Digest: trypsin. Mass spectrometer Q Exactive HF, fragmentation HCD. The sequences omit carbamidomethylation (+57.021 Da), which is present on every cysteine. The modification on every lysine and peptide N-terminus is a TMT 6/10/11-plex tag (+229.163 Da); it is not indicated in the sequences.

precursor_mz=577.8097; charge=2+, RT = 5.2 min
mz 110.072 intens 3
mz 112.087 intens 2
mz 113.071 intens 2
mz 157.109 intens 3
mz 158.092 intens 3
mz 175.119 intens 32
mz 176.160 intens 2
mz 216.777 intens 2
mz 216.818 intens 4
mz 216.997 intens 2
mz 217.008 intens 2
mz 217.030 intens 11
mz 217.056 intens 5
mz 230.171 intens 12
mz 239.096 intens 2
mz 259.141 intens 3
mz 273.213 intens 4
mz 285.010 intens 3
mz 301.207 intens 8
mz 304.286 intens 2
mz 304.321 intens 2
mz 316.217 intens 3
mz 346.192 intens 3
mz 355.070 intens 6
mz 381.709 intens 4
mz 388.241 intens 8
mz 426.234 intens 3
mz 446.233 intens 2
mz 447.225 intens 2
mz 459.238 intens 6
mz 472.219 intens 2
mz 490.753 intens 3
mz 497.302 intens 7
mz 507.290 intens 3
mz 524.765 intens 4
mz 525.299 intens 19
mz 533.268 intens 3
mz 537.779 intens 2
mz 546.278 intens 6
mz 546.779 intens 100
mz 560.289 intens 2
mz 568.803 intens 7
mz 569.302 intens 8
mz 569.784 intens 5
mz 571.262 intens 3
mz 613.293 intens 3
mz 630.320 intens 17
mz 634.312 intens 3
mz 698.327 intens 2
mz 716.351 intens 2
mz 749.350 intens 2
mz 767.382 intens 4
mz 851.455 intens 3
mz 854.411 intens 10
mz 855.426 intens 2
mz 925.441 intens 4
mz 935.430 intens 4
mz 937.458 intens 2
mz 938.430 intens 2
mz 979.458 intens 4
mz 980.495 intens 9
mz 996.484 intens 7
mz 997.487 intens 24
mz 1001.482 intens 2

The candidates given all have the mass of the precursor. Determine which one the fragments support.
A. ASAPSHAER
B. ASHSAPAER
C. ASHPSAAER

Option: C; peptide: ASHPSAAER.

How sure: high, 99%
Peak annotations: 175.119: y1, 446.233: y4, 533.268: y5, 630.320: y6, 767.382: y7, 854.411: y8, 301.207: b1, 388.241: b2, 525.299: b3, 851.455: b7, 426.234: b7^2, 980.495: b8, 490.753: b8^2, 157.109: y1-18, 158.092: y1-17, 613.293: y6-17, 507.290: b3-18, 346.192: b5-18^2, 381.709: b6-18^2, 273.213: a1, 497.302: a3, 568.803: parent-18^2, 569.302: parent-17^2, 110.072: imm. H, 112.087: imm. R-17, 230.171: cleaved tag